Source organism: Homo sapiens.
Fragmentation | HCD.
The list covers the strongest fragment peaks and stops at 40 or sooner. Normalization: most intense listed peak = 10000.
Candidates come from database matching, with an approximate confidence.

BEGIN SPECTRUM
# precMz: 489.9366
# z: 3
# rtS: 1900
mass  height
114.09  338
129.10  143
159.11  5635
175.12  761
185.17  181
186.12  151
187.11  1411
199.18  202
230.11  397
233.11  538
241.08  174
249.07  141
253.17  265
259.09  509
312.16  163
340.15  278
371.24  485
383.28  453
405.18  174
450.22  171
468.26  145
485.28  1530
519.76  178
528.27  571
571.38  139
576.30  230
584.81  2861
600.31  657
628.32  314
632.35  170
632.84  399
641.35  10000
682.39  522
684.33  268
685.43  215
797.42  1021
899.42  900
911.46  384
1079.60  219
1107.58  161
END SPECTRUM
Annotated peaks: {"a(2)": 159.11, "y(1)": 175.12, "y(3)++": 186.12, "b(2)": 187.11, "y(3)": 371.24, "internal ILR": 383.28, "y(8)++": 450.22, "y(4)-NH3": 468.26, "y(4)": 485.28, "y(9)-NH3++": 519.76, "y(9)++": 528.27, "y(10)-NH3++": 576.30, "y(10)++": 584.81, "y(5)": 600.31, "y(11)-H2O++": 632.35, "y(11)-NH3++": 632.84, "y(11)++": 641.35, "y(8)": 899.42}
Putative IDs:
  SVILRPSDDNPVR - high
Calculated mass: 1466.7841 Da | Precursor mass error: +2.6 ppm | Intensity explained: 80% | Backbone bonds with an ion: 8 of 12 | Protein match: DNA-directed RNA polymerase III subunit RPC1 (POLR3A, O14802) | Taxon: Homo sapiens | Measured neutral mass: 1466.788 Da